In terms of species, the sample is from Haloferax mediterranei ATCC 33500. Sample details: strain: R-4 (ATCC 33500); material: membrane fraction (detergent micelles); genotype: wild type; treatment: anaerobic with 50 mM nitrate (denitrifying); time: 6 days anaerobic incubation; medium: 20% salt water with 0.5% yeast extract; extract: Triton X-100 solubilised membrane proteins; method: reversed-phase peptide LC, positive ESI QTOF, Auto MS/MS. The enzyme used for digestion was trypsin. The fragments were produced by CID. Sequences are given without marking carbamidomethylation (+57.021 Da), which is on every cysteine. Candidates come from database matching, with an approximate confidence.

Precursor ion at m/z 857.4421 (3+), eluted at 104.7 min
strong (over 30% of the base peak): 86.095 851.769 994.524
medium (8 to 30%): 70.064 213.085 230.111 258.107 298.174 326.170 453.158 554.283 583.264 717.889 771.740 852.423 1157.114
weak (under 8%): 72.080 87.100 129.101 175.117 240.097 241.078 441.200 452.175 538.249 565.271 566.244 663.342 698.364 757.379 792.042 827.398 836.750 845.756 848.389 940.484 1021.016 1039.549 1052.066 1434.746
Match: QEPDIPDLDLPANIVLEGTHLDR [strong]
Mods: none; Molecular formula: C112H180N30O39; Mass error: +0.8 ppm; Share of listed intensity explained: 83%; Bond coverage: 8 of 22; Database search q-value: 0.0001; From protein: DNA polymerase sliding clamp (dnaN, I3R107); Residues: 118-140; Protein's organism: Haloferax mediterranei; Precursor neutral mass: 2569.304 Da; Order taken from the database: Q1-E2, P3-I5, P6-L10, P11-I14, G18-D22
Interpreted peaks:
y1: 175.117
y6: 698.364
y7: 827.398
y8: 940.484
y9: 1039.549
y13: 1434.746
y13 2+: 717.889
y18 2+: 994.524
y21 2+: 1157.114
y21 3+: 771.740
b2: 258.107
b5: 583.264
b2-H2O: 240.097
b2-NH3: 241.078
b4-H2O: 452.175
b4-NH3: 453.158
b5-H2O: 565.271
b5-NH3: 566.244
a2: 230.111
p-NH3 3+: 851.769
int. PD: 213.085
int. PDI: 326.170
int. PDIPD: 538.249
int. PDLDL: 554.283
immonium P: 70.064
immonium V: 72.080
immonium L/I: 86.095